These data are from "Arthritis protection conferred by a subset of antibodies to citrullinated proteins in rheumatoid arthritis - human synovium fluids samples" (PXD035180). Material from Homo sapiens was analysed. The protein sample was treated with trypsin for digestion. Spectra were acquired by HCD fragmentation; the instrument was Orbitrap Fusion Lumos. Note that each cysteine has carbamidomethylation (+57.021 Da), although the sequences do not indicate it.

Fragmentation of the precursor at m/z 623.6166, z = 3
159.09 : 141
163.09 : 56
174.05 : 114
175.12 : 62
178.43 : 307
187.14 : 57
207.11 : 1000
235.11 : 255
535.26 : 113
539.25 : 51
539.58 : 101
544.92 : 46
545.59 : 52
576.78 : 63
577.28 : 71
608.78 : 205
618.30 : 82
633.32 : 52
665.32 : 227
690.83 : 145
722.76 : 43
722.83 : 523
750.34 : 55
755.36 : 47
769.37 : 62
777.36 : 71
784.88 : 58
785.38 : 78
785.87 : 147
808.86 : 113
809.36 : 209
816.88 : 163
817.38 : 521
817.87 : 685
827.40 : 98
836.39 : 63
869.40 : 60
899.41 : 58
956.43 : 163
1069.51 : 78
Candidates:
  AYW[Trp->Kynurenin]DIM[Oxidation]ISNHQNSNR	90%
Modified residues: oxidation to kynurenine on W3 and oxidation on M6; Elemental formula: C78H117N25O27S; Theoretical neutral mass: 1867.8271 Da; Bonds covered: 11 of 14; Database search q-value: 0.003; Organism: Homo sapiens; Stretches of unproven order: Q11-N14
Identified fragments:
- 207.11: a2+
- 817.87: y13++
- 722.83: y12++
- 235.11: b2+
- 665.32: y11++
- 809.36: y13-NH3++
- 608.78: y10++
- 956.43: y8+
- 785.87: y13-CH4SO++
- 690.83: y12-CH4SO++
- 159.09: imm W
- 535.26: y9++
- 808.86: y13-H2O++
- 618.30: y5+
- 1069.51: y9+
- 577.28: y10-CH4SO++ isotope
- 576.78: y10-CH4SO++
- 175.12: y1+
- 869.40: y7+
- 899.41: y14++
- 633.32: y11-CH4SO++
- 545.59: y13+++
- 755.36: y6+